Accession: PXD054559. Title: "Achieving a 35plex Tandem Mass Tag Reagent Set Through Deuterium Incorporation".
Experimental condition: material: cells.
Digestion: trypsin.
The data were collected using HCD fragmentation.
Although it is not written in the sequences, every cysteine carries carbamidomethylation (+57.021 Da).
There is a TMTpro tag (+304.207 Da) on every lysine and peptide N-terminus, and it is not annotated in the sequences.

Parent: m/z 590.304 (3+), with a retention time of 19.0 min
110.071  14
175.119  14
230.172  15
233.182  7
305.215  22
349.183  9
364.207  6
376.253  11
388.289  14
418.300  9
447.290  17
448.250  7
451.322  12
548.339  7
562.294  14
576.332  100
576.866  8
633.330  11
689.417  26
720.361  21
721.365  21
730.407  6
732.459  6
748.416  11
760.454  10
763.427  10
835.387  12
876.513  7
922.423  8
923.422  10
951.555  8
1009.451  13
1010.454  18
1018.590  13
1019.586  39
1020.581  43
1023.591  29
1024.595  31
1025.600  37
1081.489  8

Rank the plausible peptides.
AAEIASSDSANVSSR [confident]

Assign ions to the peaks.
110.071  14 [?]
175.119  14 [y1+]
230.172  15 [?]
233.182  7 [?]
305.215  22 [whole tag]
349.183  9 [y3+]
364.207  6 [?]
376.253  11 [b1+]
388.289  14 [?]
418.300  9 [?]
447.290  17 [b2+]
448.250  7 [y4+]
451.322  12 [?]
548.339  7 [a3+]
562.294  14 [y5+]
576.332  100 [b3+]
576.866  8 [?]
633.330  11 [y6+]
689.417  26 [b4+]
720.361  21 [y7+]
721.365  21 [?]
730.407  6 [?]
732.459  6 [a5+]
748.416  11 [?]
760.454  10 [b5+]
763.427  10 [?]
835.387  12 [y8+]
876.513  7 [?]
922.423  8 [y9+]
923.422  10 [?]
951.555  8 [?]
1009.451  13 [y10+]
1010.454  18 [?]
1018.590  13 [?]
1019.586  39 [?]
1020.581  43 [?]
1023.591  29 [?]
1024.595  31 [?]
1025.600  37 [?]
1081.489  8 [?]

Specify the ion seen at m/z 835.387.
That peak, m/z 835.387, is y8+: the last 8 residues (DSANVSSR), charge 1+.

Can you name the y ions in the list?
y1, y3, y4, y5, y6, y7, y8, y9 and y10.

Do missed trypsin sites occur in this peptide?
There are none.